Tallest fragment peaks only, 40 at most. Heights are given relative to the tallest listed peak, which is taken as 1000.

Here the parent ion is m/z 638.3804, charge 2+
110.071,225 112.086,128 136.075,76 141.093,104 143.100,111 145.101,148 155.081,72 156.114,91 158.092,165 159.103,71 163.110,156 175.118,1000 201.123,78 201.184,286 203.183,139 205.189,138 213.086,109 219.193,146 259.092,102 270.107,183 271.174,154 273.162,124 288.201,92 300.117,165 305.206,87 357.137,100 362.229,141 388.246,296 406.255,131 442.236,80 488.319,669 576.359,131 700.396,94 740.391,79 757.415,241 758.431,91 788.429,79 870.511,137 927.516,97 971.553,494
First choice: [iTRAQ8plex]-TLGPDSLLR
Posterior probability: 99%
Modified residues: an iTRAQ 8-plex tag on the N-terminus
Molecular formula: C49[13C]7H98N15[15N]O17
Mass error: -3.0 ppm
Matched intensity: 54%
From protein: Uncharacterized protein (PTTT1_LOCUS48262, A0A8J9SI53)
Position in protein: 189-197
Species: Phaeodactylum tricornutum
Neutral mass: 1274.746 Da
Fragment matches:
* 112.086 = Imm-R-NH3
* 155.081 = internal GP
* 158.092 = y1-NH3
* 175.118 = y1
* 201.123 = internal SL
* 213.086 = internal PD
* 270.107 = internal GPD
* 271.174 = y2-NH3
* 288.201 = y2
* 300.117 = internal PDS
* 357.137 = internal GPDS
* 406.255 = b1
* 488.319 = y4
* 576.359 = b3
* 700.396 = y6
* 740.391 = y7-NH3
* 757.415 = y7
* 788.429 = b5
* 870.511 = y8

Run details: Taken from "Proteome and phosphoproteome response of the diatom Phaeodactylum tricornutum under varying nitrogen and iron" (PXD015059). Sample origin: Phaeodactylum tricornutum. Experimental condition: material: cells. The protein sample was treated with trypsin for digestion. Note that the instrument was LTQ Orbitrap Velos.